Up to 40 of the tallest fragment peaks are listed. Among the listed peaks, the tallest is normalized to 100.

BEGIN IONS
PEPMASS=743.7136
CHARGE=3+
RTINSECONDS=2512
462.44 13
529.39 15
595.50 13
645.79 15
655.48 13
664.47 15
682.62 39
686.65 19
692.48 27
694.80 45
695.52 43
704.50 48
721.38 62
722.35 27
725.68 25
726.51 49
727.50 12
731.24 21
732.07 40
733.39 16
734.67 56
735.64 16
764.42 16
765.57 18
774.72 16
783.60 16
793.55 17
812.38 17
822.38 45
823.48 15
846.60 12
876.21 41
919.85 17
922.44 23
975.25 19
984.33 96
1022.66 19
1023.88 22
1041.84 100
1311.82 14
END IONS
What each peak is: 664.47 is y6+ | 721.38 is y7+ | 822.38 is y8+ | 1022.66 is y10+ | 682.62 is y20+++ | 783.60 is b16++ | 812.38 is b17++ | 876.21 is b18++ | 919.85 is b19++ | 984.33 is b20++ | 1041.84 is b21++ | 694.80 is b21+++ | 595.50 is b12-H2O++ | 774.72 is b16-H2O++ | 704.50 is y14++ or b14++ | 722.35 is y7+ iso1 | 823.48 is y8+ iso1
Best hit: LAPPKEVSQASVTVTGGKSEDE, 99%
PTMs: none | Molecular formula: C94H157N25O37 | Calculated monoisotopic mass: 2228.1172 Da | Error: +0.8 ppm | Explained intensity: 55% | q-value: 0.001 | Taxon: Magallana gigas | Order taken from the database: L1-A2, P3-V12, T13-V14

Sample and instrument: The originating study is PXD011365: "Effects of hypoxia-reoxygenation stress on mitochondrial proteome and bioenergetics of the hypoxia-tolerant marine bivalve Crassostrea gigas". The sample was prepared from Magallana gigas. Recorded for this sample: material: gill mitochondria. Proteolytic enzyme: trypsin. Fragmentation: CID. Fragment tolerance: 0.5 m/z.